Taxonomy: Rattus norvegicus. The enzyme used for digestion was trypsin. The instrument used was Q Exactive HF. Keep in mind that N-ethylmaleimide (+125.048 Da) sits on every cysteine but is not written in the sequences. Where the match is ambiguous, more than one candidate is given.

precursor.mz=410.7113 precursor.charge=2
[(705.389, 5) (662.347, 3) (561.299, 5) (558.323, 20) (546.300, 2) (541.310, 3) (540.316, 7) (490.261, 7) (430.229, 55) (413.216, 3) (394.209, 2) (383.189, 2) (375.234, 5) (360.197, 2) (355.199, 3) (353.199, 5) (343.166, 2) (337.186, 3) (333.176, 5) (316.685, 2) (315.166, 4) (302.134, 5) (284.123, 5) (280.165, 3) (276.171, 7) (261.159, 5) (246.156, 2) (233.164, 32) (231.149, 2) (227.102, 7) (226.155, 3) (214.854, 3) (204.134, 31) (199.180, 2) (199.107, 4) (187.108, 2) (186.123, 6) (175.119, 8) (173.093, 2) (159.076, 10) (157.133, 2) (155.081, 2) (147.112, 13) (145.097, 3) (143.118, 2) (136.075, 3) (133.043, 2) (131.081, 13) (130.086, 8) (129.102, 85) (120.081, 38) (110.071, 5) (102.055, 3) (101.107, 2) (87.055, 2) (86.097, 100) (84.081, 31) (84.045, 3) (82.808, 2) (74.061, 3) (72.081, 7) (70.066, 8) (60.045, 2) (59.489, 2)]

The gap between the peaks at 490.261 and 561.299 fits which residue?
Delta = 71.038; match: alanine (A) (residue mass 71.037).

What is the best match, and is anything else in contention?
SATADLSR, 0.98

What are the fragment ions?
* 60.05 = a1
* 74.06 = imm T
* 86.10 = imm L/I
* 131.08 = a2
* 159.08 = b2
* 175.12 = y1
* 375.23 = y3
* 490.26 = y4
* 561.30 = y5
* 662.35 = y6